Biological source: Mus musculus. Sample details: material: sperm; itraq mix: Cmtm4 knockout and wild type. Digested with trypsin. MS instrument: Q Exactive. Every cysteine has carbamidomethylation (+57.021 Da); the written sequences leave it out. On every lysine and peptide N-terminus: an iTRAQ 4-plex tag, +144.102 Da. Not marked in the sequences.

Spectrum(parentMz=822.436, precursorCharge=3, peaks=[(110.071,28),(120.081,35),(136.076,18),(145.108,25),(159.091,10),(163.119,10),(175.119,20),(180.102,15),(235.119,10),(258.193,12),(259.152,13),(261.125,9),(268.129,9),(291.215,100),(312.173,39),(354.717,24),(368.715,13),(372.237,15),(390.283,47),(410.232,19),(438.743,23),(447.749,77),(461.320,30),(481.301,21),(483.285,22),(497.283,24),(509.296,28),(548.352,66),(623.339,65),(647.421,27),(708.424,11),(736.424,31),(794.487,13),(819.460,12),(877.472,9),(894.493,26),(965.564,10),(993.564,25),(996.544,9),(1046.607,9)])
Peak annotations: 291.22: y1; 390.28: y2; 461.32: y3; 548.35: y4; 647.42: y5; 794.49: y6; 996.54: y8; 259.15: b1; 372.24: b2; 509.30: b3; 623.34: b4; 312.17: b4++; 736.42: b5; 368.72: b5++; 894.49: b7; 447.75: b7++; 993.56: b8; 497.28: b8++; 819.46: b6-H2O; 410.23: b6-H2O++; 877.47: b7-NH3; 438.74: b7-H2O++; 481.30: a3; 708.42: a5; 965.56: a8; 261.13: internal LM(ox); 110.07: imm H; 120.08: imm F; 145.11: whole tag
Assignment: NLHNITGVLM(ox)TDSDFVSAVK - confident, 99%
Elemental formula: C102[13C]6H177N27[15N]2O34S | Theoretical neutral mass: 2464.2875 Da | Matched intensity: 84% | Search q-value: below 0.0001 | Measured neutral mass: 2464.286 Da